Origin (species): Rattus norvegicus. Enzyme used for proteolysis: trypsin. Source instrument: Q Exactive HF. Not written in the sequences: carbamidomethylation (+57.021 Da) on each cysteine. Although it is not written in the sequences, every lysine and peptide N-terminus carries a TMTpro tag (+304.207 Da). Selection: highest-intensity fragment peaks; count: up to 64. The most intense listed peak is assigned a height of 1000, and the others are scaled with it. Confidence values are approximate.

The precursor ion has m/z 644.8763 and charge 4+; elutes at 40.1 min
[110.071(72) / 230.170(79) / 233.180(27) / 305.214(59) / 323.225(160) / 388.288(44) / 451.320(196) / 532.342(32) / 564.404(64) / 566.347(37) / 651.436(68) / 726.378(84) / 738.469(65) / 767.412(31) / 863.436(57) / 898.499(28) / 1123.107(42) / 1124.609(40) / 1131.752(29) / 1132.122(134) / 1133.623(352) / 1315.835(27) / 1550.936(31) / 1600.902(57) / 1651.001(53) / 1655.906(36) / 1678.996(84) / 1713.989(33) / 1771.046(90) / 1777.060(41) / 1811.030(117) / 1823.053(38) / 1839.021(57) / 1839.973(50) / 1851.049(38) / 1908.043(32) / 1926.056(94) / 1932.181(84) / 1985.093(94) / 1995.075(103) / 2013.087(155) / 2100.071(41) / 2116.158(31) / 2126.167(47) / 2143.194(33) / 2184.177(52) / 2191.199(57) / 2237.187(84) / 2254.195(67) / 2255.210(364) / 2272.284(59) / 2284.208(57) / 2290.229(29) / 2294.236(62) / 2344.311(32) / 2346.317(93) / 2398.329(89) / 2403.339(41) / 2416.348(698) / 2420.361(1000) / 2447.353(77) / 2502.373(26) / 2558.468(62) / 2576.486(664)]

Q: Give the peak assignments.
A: 2576.486 [parent], 451.320 [y1], 2013.087 [b13], 1811.030 [a11], 1995.075 [b13-H2O], 1985.093 [a13], 1926.056 [b12], 1678.996 [b10], 651.436 [y3], 738.469 [y4], 564.404 [y2], 305.214 [whole tag], 1839.021 [b11], 1651.001 [a10], 1839.973 [y14], 2126.167 [b14], 1908.043 [b12-H2O], 1550.936 [b9], 1131.752 [b5-NH3], 898.499 [y5], 1315.835 [b7-NH3]

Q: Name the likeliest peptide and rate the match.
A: {"KGVVRPSMSQCSSLK": 0.99}

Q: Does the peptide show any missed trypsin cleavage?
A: Missed cleavages: 1; C-terminal to K1.